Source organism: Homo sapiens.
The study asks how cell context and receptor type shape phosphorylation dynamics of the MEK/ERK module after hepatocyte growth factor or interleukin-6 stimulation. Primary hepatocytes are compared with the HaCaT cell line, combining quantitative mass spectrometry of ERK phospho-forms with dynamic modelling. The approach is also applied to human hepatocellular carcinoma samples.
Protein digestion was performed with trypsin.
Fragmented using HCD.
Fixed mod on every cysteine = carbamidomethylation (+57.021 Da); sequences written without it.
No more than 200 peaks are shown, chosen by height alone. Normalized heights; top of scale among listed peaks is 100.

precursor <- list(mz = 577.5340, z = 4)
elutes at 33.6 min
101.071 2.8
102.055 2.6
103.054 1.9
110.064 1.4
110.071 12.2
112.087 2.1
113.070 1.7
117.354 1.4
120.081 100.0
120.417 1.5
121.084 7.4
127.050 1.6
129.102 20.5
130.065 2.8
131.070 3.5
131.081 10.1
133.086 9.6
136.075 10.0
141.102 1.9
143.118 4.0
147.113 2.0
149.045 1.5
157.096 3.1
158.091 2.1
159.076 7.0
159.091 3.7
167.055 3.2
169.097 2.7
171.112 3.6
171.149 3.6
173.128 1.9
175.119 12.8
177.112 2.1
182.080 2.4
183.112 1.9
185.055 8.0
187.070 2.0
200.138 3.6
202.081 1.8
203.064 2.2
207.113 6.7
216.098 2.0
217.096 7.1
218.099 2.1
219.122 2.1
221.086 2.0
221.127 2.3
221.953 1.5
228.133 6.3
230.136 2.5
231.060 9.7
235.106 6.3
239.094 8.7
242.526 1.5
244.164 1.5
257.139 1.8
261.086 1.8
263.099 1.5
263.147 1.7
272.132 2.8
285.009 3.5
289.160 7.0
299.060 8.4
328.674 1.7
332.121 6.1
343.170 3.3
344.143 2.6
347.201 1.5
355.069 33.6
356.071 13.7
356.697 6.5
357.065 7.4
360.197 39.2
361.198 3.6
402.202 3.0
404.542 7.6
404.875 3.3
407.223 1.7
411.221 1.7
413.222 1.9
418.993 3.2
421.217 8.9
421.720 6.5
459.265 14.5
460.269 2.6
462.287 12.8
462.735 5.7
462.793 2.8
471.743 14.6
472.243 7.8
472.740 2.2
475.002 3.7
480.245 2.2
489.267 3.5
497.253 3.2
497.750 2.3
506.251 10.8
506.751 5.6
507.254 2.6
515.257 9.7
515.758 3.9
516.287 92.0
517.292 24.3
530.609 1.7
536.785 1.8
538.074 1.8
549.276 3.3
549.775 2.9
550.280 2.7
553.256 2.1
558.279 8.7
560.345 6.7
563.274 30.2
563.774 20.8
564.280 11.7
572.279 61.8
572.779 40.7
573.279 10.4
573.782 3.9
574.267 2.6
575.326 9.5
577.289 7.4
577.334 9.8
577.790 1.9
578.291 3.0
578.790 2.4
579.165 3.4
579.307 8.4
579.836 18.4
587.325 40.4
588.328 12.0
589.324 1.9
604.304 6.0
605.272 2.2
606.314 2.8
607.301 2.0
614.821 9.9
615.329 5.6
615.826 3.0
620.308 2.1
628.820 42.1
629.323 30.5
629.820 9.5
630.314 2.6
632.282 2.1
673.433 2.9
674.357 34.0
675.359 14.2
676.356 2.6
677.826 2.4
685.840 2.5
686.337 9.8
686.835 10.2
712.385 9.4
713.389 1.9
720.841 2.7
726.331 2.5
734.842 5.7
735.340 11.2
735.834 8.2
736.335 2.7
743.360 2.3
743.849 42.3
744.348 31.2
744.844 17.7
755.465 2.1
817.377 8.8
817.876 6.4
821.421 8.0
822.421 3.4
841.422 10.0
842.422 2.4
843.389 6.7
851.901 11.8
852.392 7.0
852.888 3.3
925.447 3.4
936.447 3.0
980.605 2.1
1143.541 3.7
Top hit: RLTGFHETSNIN(deam)DFSAGVANR
Assignment confidence: 98%
Modified residues: deamidation on N12
Monoisotopic mass: 2306.1040 Da
Precursor mass error: +1.3 ppm
Intensity explained: 74%
Cleavages seen: 16 of 20
Source protein: Glutamine synthetase (GLUL, P15104)
Protein's organism: Homo sapiens
Measured neutral mass: 2306.107 Da
Residues the ladder does not order: R1-F5
Ions assigned: imm(F) = 120.081; y5 = 516.287; b10²⁺ = 572.279; b13²⁺ = 743.849; b11²⁺ = 628.820; b10²⁺ isotope = 572.779; y6 = 587.325; y3 = 360.197; y7 = 674.357; b13²⁺ isotope = 744.348; b11²⁺ isotope = 629.323; b10-H2O²⁺ = 563.274; y5 isotope = 517.292; b10-H2O²⁺ isotope = 563.774; internal GV-CO = 129.102; b13²⁺ 2nd isotope = 744.844; b8²⁺ = 471.743; y4 = 459.265; y7 isotope = 675.359; y1 = 175.119; imm(H) = 110.071; y6 isotope = 588.328; b15-H2O²⁺ = 851.901; b10-H2O²⁺ 2nd isotope = 564.280; b13-NH3²⁺ = 735.340; b9-H2O²⁺ = 506.251; b10²⁺ 2nd isotope = 573.279; b12²⁺ isotope = 686.835; internal TG-CO = 131.081; b7 = 841.422; b12²⁺ = 686.337; internal N(deam)D = 231.060; b9²⁺ = 515.257; b5 = 575.326; b11²⁺ 2nd isotope = 629.820; b6 = 712.385; b7²⁺ = 421.217; b14²⁺ = 817.377; y8 = 821.421; b8²⁺ isotope = 472.243; imm(F) isotope = 121.084; internal FS-H2O = 217.096; internal TG = 159.076; b15-NH3²⁺ = 852.392; y2 = 289.160; internal FS-CO = 207.113; b6²⁺ = 356.697; b7²⁺ isotope = 421.720; b14²⁺ isotope = 817.876; internal FS = 235.106; internal NI = 228.133; b8-H2O²⁺ = 462.735; b13-H2O²⁺ = 734.842; b9-H2O²⁺ isotope = 506.751; internal VA-CO = 143.118; b10²⁺ 3rd isotope = 573.782; b9²⁺ isotope = 515.758; b10 = 1143.541; internal NI-CO = 200.138; internal VA = 171.112; y3 isotope = 361.198; y8 isotope = 822.421; b8-NH3 = 925.447; b15-NH3²⁺ isotope = 852.888; y3-NH3 = 343.170; internal GV = 157.096; y9 = 936.447; y2-NH3 = 272.132; y7 2nd isotope = 676.356; y4 isotope = 460.269; imm(E) = 102.055; b15³⁺ = 574.267; b9-H2O²⁺ 2nd isotope = 507.254; internal IN(deam)D = 344.143; y4²⁺ = 230.136; b7 isotope = 842.422; b12-NH3²⁺ = 677.826; internal N(deam)D-CO = 203.064; y1-NH3 = 158.091; internal FS-H2O isotope = 218.099; b11-NH3²⁺ = 620.308; imm(R-NH3) = 112.087; internal SAG = 216.098; b6 isotope = 713.389; internal SN = 202.081; y7-H2O²⁺ = 328.674; y8²⁺ = 411.221; internal DF = 263.099